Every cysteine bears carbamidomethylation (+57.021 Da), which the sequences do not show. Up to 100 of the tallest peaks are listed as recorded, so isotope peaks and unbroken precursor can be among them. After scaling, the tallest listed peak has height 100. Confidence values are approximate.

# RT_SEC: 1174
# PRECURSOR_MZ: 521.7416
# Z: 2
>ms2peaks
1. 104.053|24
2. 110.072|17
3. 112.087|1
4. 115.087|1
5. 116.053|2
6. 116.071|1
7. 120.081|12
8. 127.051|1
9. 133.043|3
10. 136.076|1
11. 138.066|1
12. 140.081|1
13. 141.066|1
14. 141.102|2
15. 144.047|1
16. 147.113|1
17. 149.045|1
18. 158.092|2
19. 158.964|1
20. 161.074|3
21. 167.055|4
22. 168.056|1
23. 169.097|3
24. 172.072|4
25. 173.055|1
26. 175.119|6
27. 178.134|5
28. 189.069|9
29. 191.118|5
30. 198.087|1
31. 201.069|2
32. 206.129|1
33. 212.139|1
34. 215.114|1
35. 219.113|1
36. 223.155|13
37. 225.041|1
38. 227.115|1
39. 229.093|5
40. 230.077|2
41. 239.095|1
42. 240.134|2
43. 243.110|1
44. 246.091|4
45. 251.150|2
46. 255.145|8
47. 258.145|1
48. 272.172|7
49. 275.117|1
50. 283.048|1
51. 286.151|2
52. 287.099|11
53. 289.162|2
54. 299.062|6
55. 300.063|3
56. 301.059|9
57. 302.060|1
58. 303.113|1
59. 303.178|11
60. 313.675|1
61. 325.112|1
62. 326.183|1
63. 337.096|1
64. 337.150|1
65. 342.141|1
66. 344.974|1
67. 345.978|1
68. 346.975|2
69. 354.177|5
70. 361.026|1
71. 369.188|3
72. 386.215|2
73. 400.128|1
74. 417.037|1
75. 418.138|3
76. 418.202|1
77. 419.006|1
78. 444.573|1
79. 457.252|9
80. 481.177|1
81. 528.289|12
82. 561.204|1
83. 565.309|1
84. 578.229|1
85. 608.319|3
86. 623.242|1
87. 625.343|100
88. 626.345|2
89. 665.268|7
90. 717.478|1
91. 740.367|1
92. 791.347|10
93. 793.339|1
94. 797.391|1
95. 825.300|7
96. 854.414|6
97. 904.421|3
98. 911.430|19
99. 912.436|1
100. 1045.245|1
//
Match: MGGGDPAANPR (99%)
Modifications: none | Molecular formula: C41H67N15O15S | Calculated mass: 1041.4662 Da | Intensity explained: 61% | Cleavages seen: 10 of 10 | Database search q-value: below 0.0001 | Stretches of unproven order: none
Assigned peaks: Imm-M = 104.053, Imm-R-NH3 = 112.087, internal PA-CO = 141.102, y1-NH3 = 158.092, a2 = 161.074, internal PA = 169.097, internal GGG = 172.072, internal GD = 173.055, y1 = 175.119, b2 = 189.069, internal GGD = 230.077, internal PAA = 240.134, b3 = 246.091, y2-NH3 = 255.145, y2 = 272.172, a4 = 275.117, internal GGGD = 287.099, b4 = 303.113, internal PAAN = 354.177, y3-NH3 = 369.188, y3 = 386.215, b5-H2O = 400.128, b5 = 418.138, y4 = 457.252, y5 = 528.289, y6-NH3 = 608.319, y6 = 625.343, y6+i = 626.345, y7 = 740.367, y8 = 797.391, y9 = 854.414, y10 = 911.430, y10+i = 912.436

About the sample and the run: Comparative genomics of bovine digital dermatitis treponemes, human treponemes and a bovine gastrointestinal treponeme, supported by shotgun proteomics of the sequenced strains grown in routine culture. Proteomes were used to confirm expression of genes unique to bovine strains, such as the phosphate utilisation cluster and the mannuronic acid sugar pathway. Digestion: trypsin. The measurements were made on Q Exactive.